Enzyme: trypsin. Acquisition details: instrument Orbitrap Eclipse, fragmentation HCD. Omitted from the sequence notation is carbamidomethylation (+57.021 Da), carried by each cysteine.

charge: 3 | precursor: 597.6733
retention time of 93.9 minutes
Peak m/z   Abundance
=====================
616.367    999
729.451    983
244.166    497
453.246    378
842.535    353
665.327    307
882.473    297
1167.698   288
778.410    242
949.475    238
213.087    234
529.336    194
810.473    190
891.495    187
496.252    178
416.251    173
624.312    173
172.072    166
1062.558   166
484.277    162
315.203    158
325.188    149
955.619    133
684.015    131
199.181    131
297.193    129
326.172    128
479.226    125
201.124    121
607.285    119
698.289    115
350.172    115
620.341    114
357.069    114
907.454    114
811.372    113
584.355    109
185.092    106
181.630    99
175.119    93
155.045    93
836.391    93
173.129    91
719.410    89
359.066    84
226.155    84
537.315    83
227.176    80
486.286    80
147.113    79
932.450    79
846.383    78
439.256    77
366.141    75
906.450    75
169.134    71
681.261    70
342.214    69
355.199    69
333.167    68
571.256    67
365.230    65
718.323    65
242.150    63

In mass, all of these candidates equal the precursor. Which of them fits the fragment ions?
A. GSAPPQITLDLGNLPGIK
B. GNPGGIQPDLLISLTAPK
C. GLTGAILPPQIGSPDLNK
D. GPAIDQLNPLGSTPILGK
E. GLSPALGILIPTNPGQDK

B, peptide GNPGGIQPDLLISLTAPK. Series b and y, matched ions: 1 for A, 19 for B, 1 for C, 1 for D and 2 for E.

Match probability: 99%
Peak identities: 147.11 y1 | 244.17 y2 | 315.20 y3 | 416.25 y4 | 529.34 y5 | 616.37 y6 | 729.45 y7 | 365.23 y7++ | 842.54 y8 | 955.62 y9 | 1167.70 y11 | 584.36 y11++ | 810.47 y16++ | 172.07 b2 | 496.25 b6 | 624.31 b7 | 836.39 b9 | 949.48 b10 | 1062.56 b11 | 226.16 y2-H2O | 297.19 y3-H2O | 155.05 b2-NH3 | 366.14 b5-NH3 | 479.23 b6-NH3 | 607.29 b7-NH3 | 932.45 b10-NH3 | 173.13 int IS-CO | 185.09 int PD-CO | 199.18 int LL-CO | 201.12 int IS | 213.09 int PD | 227.18 int LL | 242.15 int IQ | 325.19 int PGGI | 326.17 int PDL | 439.26 int PDLL | 453.25 int PGGIQ